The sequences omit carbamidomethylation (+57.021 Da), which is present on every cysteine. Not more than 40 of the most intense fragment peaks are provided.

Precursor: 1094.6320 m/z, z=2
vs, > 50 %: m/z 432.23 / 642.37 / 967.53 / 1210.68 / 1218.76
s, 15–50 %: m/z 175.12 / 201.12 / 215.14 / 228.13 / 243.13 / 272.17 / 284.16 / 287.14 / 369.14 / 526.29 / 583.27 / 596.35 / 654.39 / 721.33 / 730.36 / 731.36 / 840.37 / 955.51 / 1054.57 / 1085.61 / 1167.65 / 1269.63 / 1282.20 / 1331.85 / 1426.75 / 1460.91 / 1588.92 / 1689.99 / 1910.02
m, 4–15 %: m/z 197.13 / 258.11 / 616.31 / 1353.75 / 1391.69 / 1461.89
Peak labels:
y5: 596.35
y11: 1218.76
y12: 1331.85
y13: 1460.91
y14: 1588.92
y15: 1689.99
y2-NH3: 201.12
b4-NH3: 369.14
b6-NH3: 583.27
b8-NH3: 840.37
precursor-H2O²⁺: 1085.61
int. AAD: 258.11
int. PSV: 284.16
Likeliest peptide: QAADLTQELPSVLLLHQLAK - probable, 90%
Mods: none; Calculated monoisotopic mass: 2187.2263 Da; Bonds covered: 6 of 19; From protein: Beta-1,3-glucosyltransferase (B3GLCT, Q6Y288); Location: 84-103; Species: Homo sapiens; Precursor neutral mass: 2187.249 Da; Order not shown by the fragments: Q1-L5, P10-L15, H16-K20

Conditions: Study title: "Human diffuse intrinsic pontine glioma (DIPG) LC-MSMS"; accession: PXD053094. The sample material stems from Homo sapiens. The sample: material: anti-Flag immunoprecipitate from whole-cell lysate; extract: Flag affinity pull-down, SDS-PAGE gel bands. Proteins were proteolysed with trypsin. These are HCD spectra acquired on Q Exactive HF.